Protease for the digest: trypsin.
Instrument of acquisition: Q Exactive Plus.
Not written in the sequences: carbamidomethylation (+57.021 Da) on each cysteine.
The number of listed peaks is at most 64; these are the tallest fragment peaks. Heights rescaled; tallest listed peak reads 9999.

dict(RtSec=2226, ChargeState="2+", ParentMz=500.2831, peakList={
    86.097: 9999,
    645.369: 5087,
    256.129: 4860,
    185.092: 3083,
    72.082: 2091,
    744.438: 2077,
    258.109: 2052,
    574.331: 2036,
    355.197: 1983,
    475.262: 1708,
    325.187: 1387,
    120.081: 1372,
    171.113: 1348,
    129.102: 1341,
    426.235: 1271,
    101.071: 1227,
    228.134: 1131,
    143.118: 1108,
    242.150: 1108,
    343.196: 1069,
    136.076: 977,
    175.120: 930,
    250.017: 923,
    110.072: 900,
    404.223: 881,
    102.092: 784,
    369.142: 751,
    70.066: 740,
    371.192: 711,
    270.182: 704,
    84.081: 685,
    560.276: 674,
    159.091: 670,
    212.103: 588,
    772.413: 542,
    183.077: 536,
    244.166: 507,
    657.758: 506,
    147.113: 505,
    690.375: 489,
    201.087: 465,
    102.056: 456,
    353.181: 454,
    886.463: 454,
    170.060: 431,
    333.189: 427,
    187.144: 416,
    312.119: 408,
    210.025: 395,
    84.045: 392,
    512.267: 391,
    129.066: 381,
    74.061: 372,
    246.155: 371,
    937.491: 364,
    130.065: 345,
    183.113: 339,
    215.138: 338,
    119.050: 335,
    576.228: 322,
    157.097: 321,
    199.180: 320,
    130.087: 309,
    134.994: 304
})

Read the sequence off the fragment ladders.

With m/z 500.2831 and charge 2+, the precursor has a neutral mass of 998.552 Da.

y ions read from the C-terminal end; the starting point is water plus a proton (19.018):
y1 175.120: +156.102 = R
y3 333.189: +158.069 = tentatively A + S, or G + T, order unknown
y4 404.223: +71.034 = A
y5 475.262: +71.039 = A
y6 574.331: +99.069 = V
y7 645.369: +71.038 = A
y8 744.438: +99.069 = V
What remains between the final y ion and the whole peptide (MH+)? 255.12 = an unassigned stretch

b-ion series, N-terminus onward, starting at 1.007 (a proton):
b2 185.092: +184.085 = tentatively P + S, order unknown
b3 256.129: +71.037 = A
b4 355.197: +99.068 = V
b5 426.235: +71.038 = A

Combined: <gap 184.085>AVAVAA<gap 158.069>R. These steps give only the mass of each gap.

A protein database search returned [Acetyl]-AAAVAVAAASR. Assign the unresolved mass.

184.085 = [Acetyl]-AA (calculated 184.085)
158.069 = AS (calculated 158.069)
The whole peptide comes to 998.551 Da, against 998.552 measured.

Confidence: very high, 99%
Peak assignments: immonium V (72.082), a_2 (157.097), y_1 (175.120), b_2 (185.092), a_3 (228.134), internal AAV (242.150), b_3 (256.129), internal VAV (270.182), y_3 (333.189), b_4 (355.197), y_4 (404.223), b_5 (426.235), y_5 (475.262), y_6 (574.331), y_7 (645.369), y_8 (744.438)